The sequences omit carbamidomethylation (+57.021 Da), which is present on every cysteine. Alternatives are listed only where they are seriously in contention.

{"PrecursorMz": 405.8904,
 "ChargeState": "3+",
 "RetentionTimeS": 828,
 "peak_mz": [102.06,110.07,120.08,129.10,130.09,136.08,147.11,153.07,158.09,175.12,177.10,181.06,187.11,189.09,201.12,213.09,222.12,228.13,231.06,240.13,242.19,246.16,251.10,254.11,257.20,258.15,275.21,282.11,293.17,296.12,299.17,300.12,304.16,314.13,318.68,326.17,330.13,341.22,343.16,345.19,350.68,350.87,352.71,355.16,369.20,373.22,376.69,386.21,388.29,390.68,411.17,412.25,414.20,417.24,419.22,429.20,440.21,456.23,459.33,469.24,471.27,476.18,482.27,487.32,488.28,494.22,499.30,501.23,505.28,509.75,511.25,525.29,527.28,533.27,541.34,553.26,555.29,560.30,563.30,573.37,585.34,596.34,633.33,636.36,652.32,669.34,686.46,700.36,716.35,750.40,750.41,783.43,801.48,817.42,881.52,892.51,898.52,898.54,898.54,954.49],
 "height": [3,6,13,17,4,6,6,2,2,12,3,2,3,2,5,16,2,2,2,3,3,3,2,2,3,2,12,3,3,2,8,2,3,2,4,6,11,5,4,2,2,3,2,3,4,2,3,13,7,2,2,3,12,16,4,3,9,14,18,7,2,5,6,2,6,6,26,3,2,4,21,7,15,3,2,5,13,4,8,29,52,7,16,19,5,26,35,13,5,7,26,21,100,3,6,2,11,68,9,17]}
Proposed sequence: ESTPDINALKK, probability 0.99
Modified residues: none; Calculated monoisotopic mass: 1214.6507 Da; Bond coverage: 8 of 10; Source protein: Serine hydroxymethyltransferase (shmt, Q8W4V3); Species: Chlamydomonas reinhardtii
Ions assigned: 102.06 is a_1+, 129.10 is y_1-H2O+, 130.09 is y_1-NH3+, 147.11 is y_1+, 189.09 is a_2+, 257.20 is y_2-H2O+, 275.21 is y_2+, 296.12 is internal TPD-H2O, 299.17 is internal INA, 300.12 is b_3-H2O+, 314.13 is internal TPD, 326.17 is internal PDI, 343.16 is internal DIN, 388.29 is y_3+, 412.25 is internal INAL, 414.20 is internal DINA, 440.21 is internal PDIN, 459.33 is y_4+, 511.25 is internal PDINA, 573.37 is y_5+, 686.46 is y_6+, 801.48 is y_7+, 881.52 is y_8-NH3+, 898.54 is y_8+

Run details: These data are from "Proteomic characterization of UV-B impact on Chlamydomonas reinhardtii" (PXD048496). Organism: Chlamydomonas reinhardtii. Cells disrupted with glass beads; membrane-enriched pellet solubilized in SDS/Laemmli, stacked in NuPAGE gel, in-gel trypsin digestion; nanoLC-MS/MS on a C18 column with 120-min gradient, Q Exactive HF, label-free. The sample: material: cells, membrane-enriched pellet; treatment: control (UV-B blocked); time: 16 h; medium: High Salt Medium. Digestion enzyme: trypsin. MS used: Q Exactive HF.